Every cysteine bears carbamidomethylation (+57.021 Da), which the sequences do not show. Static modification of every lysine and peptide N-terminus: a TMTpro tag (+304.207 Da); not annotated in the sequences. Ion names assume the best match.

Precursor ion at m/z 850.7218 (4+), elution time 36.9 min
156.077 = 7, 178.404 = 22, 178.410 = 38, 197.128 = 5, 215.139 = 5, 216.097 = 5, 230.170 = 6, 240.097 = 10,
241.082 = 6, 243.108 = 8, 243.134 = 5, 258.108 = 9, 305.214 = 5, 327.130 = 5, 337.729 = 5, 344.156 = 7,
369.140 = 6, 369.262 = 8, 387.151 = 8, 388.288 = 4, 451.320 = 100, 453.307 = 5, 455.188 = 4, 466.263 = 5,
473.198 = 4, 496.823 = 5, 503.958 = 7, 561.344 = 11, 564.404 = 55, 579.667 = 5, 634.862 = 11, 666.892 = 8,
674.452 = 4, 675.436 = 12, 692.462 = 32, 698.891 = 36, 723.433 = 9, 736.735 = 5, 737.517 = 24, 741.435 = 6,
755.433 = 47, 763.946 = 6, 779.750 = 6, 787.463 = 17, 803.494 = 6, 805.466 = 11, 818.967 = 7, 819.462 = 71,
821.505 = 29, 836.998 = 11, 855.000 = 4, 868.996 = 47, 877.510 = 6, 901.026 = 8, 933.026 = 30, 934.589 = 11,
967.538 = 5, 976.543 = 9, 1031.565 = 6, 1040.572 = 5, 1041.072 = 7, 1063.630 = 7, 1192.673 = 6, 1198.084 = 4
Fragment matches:
451.320  y1+ +K
564.404  y2+ +L
692.462  y3+ +Q
821.505  y4+ +E
934.589  y5+ +L
1063.630  y6+ +E
1192.673  y7+ +E
737.517  b1+ +K
369.262  b1++
453.307  b3++ +PA
496.823  b4++ +S
561.344  b5++ +E
634.862  b6++ +M(ox)
698.891  b7++ +Q
755.433  b8++ +L
819.462  b9++ +Q
868.996  b10++ +V
933.026  b11++ +Q
976.543  b12++ +S
1040.572  b13++ +Q
674.452  y3-H2O+
675.436  y3-NH3+
803.494  y4-H2O+
967.538  b12-H2O++
1031.565  b13-H2O++
215.139  int(EL-CO)
216.097  int(QS)
240.097  int(QE-H2O)
243.134  int(EL)
258.108  int(QE)
344.156  int(QSQ)
369.140  int(QEE-H2O)
387.151  int(QEE)
473.198  int(SQQE)
305.214  intact tag
1041.072  b13++ isotope
Likeliest peptide: KPASEM(ox)QLQVQSQQEELEQLK
How sure: firm, 99%
Modifications: oxidation on M6 | Formula: C128[13C]21H250N32[15N]6O48S | Calculated mass: 3398.8537 Da | Precursor mass error: +1.3 ppm | Matched intensity: 74% | Protein: TBC1 domain family member 2B (TBC1D2B, Q9UPU7)

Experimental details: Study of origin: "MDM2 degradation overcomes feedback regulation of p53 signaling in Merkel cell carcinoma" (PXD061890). Biological source: Homo sapiens. Protein digestion was performed with trypsin. Spectra were recorded on Orbitrap Fusion Lumos using HCD fragmentation.